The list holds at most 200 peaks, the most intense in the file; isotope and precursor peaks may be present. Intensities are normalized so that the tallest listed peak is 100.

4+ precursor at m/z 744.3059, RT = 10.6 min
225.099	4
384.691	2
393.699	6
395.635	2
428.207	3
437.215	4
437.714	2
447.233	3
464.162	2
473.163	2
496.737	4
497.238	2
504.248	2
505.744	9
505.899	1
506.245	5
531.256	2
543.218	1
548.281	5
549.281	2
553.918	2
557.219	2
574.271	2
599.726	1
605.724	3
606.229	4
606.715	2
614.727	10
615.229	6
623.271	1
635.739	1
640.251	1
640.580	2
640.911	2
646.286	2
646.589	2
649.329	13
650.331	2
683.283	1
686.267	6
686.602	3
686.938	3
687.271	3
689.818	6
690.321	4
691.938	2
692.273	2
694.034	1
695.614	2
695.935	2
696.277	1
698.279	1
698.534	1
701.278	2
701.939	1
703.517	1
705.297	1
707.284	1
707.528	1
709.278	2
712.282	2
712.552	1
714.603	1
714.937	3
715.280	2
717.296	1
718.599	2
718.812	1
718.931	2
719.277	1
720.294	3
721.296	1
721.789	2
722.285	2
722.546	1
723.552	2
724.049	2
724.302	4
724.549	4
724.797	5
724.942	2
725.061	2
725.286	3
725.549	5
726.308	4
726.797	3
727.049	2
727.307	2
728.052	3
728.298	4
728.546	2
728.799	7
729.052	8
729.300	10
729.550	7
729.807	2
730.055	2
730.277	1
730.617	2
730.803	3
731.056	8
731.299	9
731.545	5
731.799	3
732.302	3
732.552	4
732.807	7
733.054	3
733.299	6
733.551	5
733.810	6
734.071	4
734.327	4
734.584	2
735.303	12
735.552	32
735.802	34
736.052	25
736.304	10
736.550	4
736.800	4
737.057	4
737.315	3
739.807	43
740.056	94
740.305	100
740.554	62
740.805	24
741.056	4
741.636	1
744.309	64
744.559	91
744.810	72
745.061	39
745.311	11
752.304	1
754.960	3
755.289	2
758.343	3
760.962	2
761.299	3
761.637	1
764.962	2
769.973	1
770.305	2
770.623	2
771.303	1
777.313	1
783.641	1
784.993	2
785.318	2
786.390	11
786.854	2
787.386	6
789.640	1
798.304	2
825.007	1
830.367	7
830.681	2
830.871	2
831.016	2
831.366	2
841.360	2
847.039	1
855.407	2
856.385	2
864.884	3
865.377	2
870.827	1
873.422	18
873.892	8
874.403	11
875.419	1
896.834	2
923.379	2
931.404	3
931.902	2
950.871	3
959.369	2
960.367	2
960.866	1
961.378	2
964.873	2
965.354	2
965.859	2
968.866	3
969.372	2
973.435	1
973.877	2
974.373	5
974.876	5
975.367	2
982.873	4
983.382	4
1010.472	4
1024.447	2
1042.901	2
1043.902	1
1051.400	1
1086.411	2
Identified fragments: 447.233 -> y4; 548.281 -> y5; 649.329 -> y6; 786.390 -> y7; 393.699 -> y7 2+; 873.422 -> y8; 437.215 -> y8 2+; 1010.472 -> y9; 505.744 -> y9 2+; 574.271 -> y10 2+; 689.818 -> y13 2+; 758.343 -> y14 2+; 505.899 -> y14 3+; 786.854 -> y15 2+; 830.367 -> y16 2+; 553.918 -> y16 3+; 873.892 -> y17 2+; 931.404 -> y18 2+; 1024.447 -> y20 2+; 623.271 -> b5; 395.635 -> b6 2+; 464.162 -> b7 2+; 557.219 -> b9 2+; 614.727 -> b10 2+; 730.277 -> b13 2+; 870.827 -> b16 2+; 982.873 -> b18 2+; 1051.400 -> b19 2+; 701.278 -> b19 3+; 531.256 -> y5-NH3; 384.691 -> y7-H2O 2+; 855.407 -> y8-H2O; 856.385 -> y8-NH3; 428.207 -> y8-H2O 2+; 496.737 -> y9-H2O 2+; 864.884 -> y17-H2O 2+; 605.724 -> b10-H2O 2+; 973.877 -> b18-H2O 2+; 974.373 -> b18-NH3 2+; 1042.901 -> b19-NH3 2+; 1086.411 -> b20-NH3 2+; 739.807 -> precursor-H2O 4+; 740.056 -> precursor-NH3 4+; 744.309 -> precursor 4+; 225.099 -> HS internal; 437.714 -> y8 2+ isotope; 497.238 -> y9-H2O 2+ isotope; 506.245 -> y9 2+ isotope; 549.281 -> y5 isotope; 606.229 -> b10-H2O 2+ isotope; 615.229 -> b10 2+ isotope; 650.331 -> y6 isotope; 690.321 -> y13 2+ isotope; 740.305 -> precursor-NH3 4+ isotope; 740.554 -> precursor-NH3 4+ 2nd isotope; 740.805 -> precursor-NH3 4+ 3rd isotope; 744.559 -> precursor 4+ isotope; 744.810 -> precursor 4+ 2nd isotope; 745.061 -> precursor 4+ 3rd isotope; 787.386 -> y7 isotope; 830.871 -> y16 2+ isotope; 831.366 -> y16 2+ 2nd isotope; 931.902 -> y18 2+ isotope; 974.876 -> b18-NH3 2+ isotope; 983.382 -> b18 2+ isotope
Assignment: QGYHHEHSVDSSGHSGSHHSHTTSQGR and a calcium ion in place of two protons (+37.947 Da), position not fixed by the fragments
ID confidence: fairly confident
Source protein: Filaggrin (FLG, P20930)
Protein's organism: Homo sapiens
Measured neutral mass: 2973.194 Da

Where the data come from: Species of origin: Homo sapiens. Recorded for this sample: material: reconstructed human epidermis. Proteolytic enzyme: trypsin. Spectra were acquired on Q Exactive HF.